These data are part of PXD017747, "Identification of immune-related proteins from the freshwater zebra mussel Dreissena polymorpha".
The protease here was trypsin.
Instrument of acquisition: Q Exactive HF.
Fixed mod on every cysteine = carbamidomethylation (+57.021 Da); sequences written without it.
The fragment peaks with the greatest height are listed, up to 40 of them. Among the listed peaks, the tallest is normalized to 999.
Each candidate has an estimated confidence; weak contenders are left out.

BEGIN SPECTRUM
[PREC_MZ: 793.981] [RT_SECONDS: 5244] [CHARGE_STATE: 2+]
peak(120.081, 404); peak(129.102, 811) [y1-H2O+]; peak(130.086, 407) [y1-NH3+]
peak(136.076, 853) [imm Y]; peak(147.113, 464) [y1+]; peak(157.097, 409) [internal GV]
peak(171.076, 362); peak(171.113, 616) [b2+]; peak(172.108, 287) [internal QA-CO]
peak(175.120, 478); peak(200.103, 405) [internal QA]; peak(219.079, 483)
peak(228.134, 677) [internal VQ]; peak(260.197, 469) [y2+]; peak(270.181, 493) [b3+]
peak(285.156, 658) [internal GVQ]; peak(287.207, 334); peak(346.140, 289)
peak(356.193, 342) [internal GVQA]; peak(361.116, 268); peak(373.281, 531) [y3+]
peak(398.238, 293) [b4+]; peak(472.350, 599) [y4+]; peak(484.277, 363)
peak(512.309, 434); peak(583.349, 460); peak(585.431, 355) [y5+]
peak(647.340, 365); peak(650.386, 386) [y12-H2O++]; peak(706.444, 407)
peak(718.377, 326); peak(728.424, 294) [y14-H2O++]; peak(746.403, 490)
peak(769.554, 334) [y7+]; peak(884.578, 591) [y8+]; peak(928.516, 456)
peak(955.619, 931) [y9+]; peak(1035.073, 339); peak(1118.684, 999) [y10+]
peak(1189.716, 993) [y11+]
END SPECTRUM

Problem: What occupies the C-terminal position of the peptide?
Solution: Lysine (K)

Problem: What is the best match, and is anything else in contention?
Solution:
#1 LGVQAYADALLVIIK: 99%

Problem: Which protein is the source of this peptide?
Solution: T-complex protein 1 subunit zeta (DPMN_011215, A0A9D4N4L4), residues 435 to 449.

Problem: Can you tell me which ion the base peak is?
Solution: It is y10+ at m/z 1118.684: the last 10 residues (YADALLVIIK), charge 1+.

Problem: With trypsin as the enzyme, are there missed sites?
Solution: The peptide contains none.

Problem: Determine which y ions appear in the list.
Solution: y1, y2, y3, y4, y5, y7, y8, y9, y10 and y11.